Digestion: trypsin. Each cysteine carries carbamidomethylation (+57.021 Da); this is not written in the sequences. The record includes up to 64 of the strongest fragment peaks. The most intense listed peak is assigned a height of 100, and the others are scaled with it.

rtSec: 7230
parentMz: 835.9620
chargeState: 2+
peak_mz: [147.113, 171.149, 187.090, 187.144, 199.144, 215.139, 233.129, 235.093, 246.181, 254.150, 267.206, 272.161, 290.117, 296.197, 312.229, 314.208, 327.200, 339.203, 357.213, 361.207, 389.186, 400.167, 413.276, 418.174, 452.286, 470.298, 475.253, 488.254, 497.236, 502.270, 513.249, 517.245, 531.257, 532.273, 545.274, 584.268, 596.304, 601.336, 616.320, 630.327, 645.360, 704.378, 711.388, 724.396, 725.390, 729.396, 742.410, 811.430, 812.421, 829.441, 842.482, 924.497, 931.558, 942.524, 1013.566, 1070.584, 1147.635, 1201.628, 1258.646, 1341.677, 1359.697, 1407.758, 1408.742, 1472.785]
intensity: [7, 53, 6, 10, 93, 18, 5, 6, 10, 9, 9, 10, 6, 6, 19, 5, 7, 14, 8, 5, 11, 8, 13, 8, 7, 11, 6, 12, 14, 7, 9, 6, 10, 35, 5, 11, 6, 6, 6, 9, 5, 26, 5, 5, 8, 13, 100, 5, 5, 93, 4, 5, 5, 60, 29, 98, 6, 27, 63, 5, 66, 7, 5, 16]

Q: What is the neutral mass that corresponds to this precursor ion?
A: In daltons, 1669.909, from (m/z − 1.00728) × 2.

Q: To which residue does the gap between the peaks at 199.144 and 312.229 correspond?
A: Observed difference: 113.085. Matching residue: leucine or isoleucine (L/I). Residue mass: 113.084.

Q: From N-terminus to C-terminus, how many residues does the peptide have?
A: The peptide has 17 residues.

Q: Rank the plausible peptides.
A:
  VVITGMGALSPIGNDVK, 0.99

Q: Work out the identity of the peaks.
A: 742.410 = y7 | 1070.584 = y11 | 199.144 = b2 | 829.441 = y8 | 1359.697 = y14 | 1258.646 = y13 | 942.524 = y9 | 171.149 = a2 | 532.273 = y5 | 1013.566 = y10 | 1201.628 = y12 | 312.229 = b3 | 215.139 = int IT | 1472.785 = y15 | 497.236 = int PIGND | 413.276 = b4 | 729.396 = b8 | 470.298 = b5 | 246.181 = y2 | 187.144 = int IT-CO | 272.161 = int ITG | 254.150 = int ITG-H2O | 725.390 = y7-NH3 | 452.286 = b5-H2O | 147.113 = y1 | 475.253 = y4 | 296.197 = int VIT-H2O | 290.117 = int TGM | 596.304 = int PIGNDV | 601.336 = b6 | 724.396 = y7-H2O | 711.388 = b8-H2O | 314.208 = int VIT | 812.421 = y8-NH3 | 811.430 = y8-H2O | 645.360 = y6 | 361.207 = y3 | 1341.677 = y14-H2O | 842.482 = b9

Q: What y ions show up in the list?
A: y1, y2, y3, y4, y5, y6, y7, y8, y9, y10, y11, y12, y13, y14 and y15.

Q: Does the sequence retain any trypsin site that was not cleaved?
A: No site was missed.

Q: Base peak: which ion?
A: What appears at m/z 742.410 is y7, namely the last 7 residues (PIGNDVK), charge 1+.

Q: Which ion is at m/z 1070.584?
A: The ion y11 accounts for m/z 1070.584: the last 11 residues (GALSPIGNDVK), charge 1+.